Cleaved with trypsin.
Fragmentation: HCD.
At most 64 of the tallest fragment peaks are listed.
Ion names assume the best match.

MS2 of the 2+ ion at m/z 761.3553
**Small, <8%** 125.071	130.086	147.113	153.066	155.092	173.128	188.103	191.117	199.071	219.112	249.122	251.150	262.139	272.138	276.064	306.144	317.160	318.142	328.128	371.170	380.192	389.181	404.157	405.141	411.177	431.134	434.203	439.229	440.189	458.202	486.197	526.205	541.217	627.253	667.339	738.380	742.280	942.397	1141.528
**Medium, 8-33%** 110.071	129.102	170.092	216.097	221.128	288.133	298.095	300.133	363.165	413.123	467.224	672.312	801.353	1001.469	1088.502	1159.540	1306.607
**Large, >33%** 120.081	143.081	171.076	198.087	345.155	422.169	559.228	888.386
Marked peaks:
110.071 imm H
120.081 imm F
129.102 y1-H2O
130.086 y1-NH3
147.113 y1
188.103 a2
191.117 int FA-CO
198.087 b2-H2O
216.097 b2
219.112 int FA
221.128 int TF-CO
249.122 int TF
251.150 int LH
262.139 y2
276.064 int C(+57.02)D
288.133 int FAS-H2O
298.095 int HC(+57.02)
306.144 int FAS
345.155 b3-H2O
363.165 b3
380.192 int ELH
404.157 y3-H2O
405.141 y3-NH3
411.177 int LHC(+57.02)
413.123 int HC(+57.02)D
422.169 y3
434.203 b4
467.224 int SELH
526.205 int LHC(+57.02)D
541.217 y4-H2O
559.228 y4
672.312 y5
801.353 y6
888.386 y7
1001.469 y8
1088.502 y9
1141.528 y10-H2O
1159.540 y10
1306.607 y11
Peptide matches:
- (+57.02)-GTFASLSELHC(+57.02)DK (moderate, 70%)
- none of these (very low, 30%)
Measured neutral mass: 1520.696 Da